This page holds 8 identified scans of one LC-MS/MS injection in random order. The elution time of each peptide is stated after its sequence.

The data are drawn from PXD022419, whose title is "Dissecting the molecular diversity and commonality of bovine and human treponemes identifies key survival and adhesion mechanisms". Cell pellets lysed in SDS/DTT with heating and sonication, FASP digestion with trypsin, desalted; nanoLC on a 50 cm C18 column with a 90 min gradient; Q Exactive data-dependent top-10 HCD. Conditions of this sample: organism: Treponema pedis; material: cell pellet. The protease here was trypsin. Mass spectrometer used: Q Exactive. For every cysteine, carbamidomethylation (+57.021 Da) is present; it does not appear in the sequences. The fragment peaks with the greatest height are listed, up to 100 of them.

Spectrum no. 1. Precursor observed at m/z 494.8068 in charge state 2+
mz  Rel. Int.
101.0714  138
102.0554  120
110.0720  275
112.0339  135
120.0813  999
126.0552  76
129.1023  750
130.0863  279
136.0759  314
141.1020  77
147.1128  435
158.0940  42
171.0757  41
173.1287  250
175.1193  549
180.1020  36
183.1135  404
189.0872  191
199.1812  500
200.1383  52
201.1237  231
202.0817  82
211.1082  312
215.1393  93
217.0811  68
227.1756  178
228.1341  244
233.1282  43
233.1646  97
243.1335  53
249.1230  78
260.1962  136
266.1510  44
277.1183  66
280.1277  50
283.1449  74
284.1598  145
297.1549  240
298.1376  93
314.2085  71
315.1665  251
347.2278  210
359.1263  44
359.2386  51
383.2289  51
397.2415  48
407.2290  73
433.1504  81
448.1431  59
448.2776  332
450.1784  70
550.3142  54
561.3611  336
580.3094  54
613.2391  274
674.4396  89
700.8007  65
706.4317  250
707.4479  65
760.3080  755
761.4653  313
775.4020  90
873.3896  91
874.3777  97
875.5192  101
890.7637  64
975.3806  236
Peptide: LNSLLTSIK [0.99]
Peaks accounted for:
129.1023 y1-H2O
147.1128 y1
561.3611 y5
448.2776 y4
211.1082 b2-NH3
130.0863 y1-NH3
315.1665 b3
228.1341 b2
297.1549 b3-H2O
347.2278 y3
260.1962 y2
875.5192 y8
298.1376 b3-NH3
674.4396 y6
314.2085 internal-SLL
200.1383 a2
Another precursor seems to contribute: ILFYCDR, charge 2, m/z 493.74; its peaks: y1 175.1193, b2 227.1756, y3 450.1784, y4 613.2391, y5 760.3080, y6 873.3896
Recorded at 42.2 min

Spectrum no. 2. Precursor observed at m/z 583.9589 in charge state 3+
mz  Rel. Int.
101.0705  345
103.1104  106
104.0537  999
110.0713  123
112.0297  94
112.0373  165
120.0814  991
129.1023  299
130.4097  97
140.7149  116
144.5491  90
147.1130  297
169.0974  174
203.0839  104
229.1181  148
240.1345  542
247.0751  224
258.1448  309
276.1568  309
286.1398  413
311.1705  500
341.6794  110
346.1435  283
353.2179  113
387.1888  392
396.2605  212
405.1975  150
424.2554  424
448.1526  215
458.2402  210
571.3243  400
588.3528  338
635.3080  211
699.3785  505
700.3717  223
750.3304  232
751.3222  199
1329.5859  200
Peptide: LPAAAFQMAVDMVEEK [0.99]
Peaks accounted for:
104.0537 imm. M
120.0814 imm. F
240.1345 internal-PAA
699.3785 b7
311.1705 internal-PAAA
424.2554 b5
286.1398 internal-AVD
571.3243 b6
387.1888 y3-H2O
101.0705 imm. Q
258.1448 y2-H2O
276.1568 y2
129.1023 y1-H2O
147.1130 y1
346.1435 internal-VDM
750.3304 y6
247.0751 internal-DM
396.2605 a5
635.3080 y5
458.2402 internal-PAAAF
169.0974 internal-PA
405.1975 y3
229.1181 internal-VE
353.2179 b4
203.0839 internal-MA
Recorded at 68.6 min

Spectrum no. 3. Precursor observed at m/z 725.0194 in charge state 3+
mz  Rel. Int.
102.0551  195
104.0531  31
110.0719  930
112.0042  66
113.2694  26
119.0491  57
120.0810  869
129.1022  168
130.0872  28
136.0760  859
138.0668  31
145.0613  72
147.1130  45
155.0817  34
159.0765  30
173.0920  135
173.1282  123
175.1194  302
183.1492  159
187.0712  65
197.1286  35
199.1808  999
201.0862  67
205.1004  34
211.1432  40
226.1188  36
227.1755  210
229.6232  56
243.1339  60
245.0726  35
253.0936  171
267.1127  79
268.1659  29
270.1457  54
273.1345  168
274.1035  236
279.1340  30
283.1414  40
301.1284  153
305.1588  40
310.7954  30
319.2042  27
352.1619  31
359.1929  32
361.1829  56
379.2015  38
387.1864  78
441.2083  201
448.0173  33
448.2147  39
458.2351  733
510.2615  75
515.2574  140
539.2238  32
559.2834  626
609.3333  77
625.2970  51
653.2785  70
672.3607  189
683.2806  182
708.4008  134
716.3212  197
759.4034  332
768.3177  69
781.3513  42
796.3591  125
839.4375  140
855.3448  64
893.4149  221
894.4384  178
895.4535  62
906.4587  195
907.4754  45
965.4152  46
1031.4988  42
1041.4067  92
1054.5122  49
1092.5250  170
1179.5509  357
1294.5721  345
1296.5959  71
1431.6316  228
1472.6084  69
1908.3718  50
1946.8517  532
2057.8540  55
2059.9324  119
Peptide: ILSGELEHDSGEFSITPGER [0.99]
Peaks accounted for:
199.1808 a2
110.0719 imm. H
120.0810 imm. F
458.2351 y4
559.2834 y5
1946.8517 y18
1179.5509 y11
1294.5721 y12
759.4034 y7
175.1194 y1
274.1035 internal-SGE
1431.6316 y13
893.4149 y16-NH3^2+
227.1755 b2
441.2083 y4-NH3
716.3212 y13^2+
102.0551 imm. E
906.4587 y8
672.3607 y6
1092.5250 y10
2059.9324 y19
387.1864 internal-LSGE
145.0613 internal-SG
187.0712 internal-GE
243.1339 internal-EL
229.6232 y4^2+
361.1829 y3
625.2970 b12-H2O^2+
965.4152 y18-NH3^2+
155.0817 internal-PG
159.0765 internal-GE-CO
Recorded at 47.2 min

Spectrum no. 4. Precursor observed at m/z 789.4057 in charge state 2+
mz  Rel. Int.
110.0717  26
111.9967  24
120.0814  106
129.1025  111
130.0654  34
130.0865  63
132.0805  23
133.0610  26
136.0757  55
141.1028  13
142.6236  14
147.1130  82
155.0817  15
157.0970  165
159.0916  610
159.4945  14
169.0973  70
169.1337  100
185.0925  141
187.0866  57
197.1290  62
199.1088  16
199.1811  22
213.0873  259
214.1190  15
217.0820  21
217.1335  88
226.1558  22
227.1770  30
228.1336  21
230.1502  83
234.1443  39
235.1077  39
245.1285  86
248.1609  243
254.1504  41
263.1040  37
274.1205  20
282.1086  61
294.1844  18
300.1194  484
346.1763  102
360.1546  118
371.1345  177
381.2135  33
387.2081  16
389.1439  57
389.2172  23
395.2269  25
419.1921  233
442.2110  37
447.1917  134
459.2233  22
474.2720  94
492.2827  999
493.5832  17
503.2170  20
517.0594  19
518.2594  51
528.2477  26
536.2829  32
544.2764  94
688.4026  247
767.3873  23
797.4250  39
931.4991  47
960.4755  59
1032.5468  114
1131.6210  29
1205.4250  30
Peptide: SPDFVTGWPVPFTK [0.99]
Peaks accounted for:
492.2827 y4
159.0916 imm. W
300.1194 b3
213.0873 internal-PD
688.4026 y6
248.1609 y2
419.1921 a4
157.0970 a2
185.0925 b2
447.1917 b4
360.1546 internal-PDF
1032.5468 y9
129.1025 y1-H2O
120.0814 imm. F
346.1763 internal-PFT
169.1337 internal-PV-CO
474.2720 y4-H2O
217.1335 internal-PF-CO
245.1285 internal-PF
230.1502 y2-H2O
147.1130 y1
130.0865 y1-NH3
197.1290 internal-PV
282.1086 b3-H2O
931.4991 y8
235.1077 internal-DF-CO
263.1040 internal-DF
442.2110 internal-TGWP
1131.6210 y10
528.2477 b5-H2O
395.2269 y3
459.2233 internal-PDFV
Another precursor seems to contribute: DSWVMYGPVYFSK, charge 2, m/z 789.87; its peaks: y2 234.1443, y3 381.2135, b3 389.1439, y4 544.2764, y7 797.4250
Recorded at 65.2 min

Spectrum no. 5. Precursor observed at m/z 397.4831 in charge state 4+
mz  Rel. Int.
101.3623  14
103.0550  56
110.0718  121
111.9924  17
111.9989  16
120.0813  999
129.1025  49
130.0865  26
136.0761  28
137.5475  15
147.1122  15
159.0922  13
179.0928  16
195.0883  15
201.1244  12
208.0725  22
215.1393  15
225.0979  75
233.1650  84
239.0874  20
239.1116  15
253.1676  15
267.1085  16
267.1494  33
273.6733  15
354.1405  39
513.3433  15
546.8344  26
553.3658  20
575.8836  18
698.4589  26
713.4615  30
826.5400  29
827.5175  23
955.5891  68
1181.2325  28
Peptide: FFISHEISIRPLK [0.99]
Peaks accounted for:
120.0813 imm. F
110.0718 imm. H
225.0979 internal-SH
955.5891 y8
129.1025 y1-H2O
354.1405 internal-SHE
267.1494 a2
713.4615 y6
826.5400 y7
130.0865 y1-NH3
546.8344 y9^2+
267.1085 internal-HE
513.3433 y4
239.1116 internal-HE-CO
147.1122 y1
Recorded at 49.2 min

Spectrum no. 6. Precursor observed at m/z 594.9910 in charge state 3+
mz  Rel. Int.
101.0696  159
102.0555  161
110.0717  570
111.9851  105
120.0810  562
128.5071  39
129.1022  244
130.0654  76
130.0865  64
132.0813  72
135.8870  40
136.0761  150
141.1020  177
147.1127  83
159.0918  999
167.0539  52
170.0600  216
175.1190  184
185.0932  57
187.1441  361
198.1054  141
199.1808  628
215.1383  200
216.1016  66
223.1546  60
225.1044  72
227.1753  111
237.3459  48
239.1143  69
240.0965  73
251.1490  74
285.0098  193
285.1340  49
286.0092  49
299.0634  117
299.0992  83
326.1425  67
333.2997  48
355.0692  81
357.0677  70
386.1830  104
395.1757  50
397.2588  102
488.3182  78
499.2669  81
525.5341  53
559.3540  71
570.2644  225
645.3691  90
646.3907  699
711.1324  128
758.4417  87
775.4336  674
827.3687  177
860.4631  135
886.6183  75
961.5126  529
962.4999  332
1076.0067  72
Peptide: HTSPFEQVVLTFHIK [0.99]
Peaks accounted for:
110.0717 imm. H
120.0810 imm. F
129.1022 y1-H2O
570.2644 b5
827.3687 b7
102.0555 imm. E
101.0696 imm. Q
386.1830 internal-TFH
397.2588 y3
645.3691 y5
758.4417 y6
147.1127 y1
499.2669 internal-LTFH
239.1143 b2
326.1425 b3
130.0865 y1-NH3
Another precursor seems to contribute: ILWESASLLR, charge 2, m/z 594.34; its peaks: y1 175.1190, b2 227.1753, y4 488.3182, y5 559.3540, y6 646.3907, y7 775.4336, y8 961.5126
Recorded at 56.6 min

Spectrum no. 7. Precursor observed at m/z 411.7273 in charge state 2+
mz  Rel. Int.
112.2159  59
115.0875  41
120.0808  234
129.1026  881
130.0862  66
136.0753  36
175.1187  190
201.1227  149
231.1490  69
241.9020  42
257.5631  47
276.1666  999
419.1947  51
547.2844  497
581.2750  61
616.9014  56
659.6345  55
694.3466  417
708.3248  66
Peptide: KFGVDTR [0.99]
Peaks accounted for:
276.1666 b2
547.2844 b5
694.3466 y6
120.0808 imm. F
175.1187 y1
419.1947 internal-FGVD
Recorded at 22.8 min

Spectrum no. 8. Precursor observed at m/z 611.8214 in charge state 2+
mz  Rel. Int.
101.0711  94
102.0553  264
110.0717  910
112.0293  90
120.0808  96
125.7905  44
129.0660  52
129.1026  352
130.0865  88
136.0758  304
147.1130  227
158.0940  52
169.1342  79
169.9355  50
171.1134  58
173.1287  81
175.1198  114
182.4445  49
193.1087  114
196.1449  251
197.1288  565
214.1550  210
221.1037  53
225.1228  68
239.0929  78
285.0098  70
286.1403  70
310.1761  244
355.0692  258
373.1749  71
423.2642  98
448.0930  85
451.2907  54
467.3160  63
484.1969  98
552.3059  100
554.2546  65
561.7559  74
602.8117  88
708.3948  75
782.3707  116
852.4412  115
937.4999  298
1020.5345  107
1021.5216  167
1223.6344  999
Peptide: QLEGSGVELYK [0.99]
Peaks accounted for:
129.1026 y1-H2O
136.0758 imm. Y
102.0553 imm. E
310.1761 y2
147.1130 y1
214.1550 a2
782.3707 b8-H2O
852.4412 y8
552.3059 y4
423.2642 y3
101.0711 a1
130.0865 y1-NH3
602.8117 prec-H2O^2+
708.3948 y6
373.1749 internal-SGVE
286.1403 internal-GVE
225.1228 b2-NH3
554.2546 b6-H2O
Recorded at 35.7 min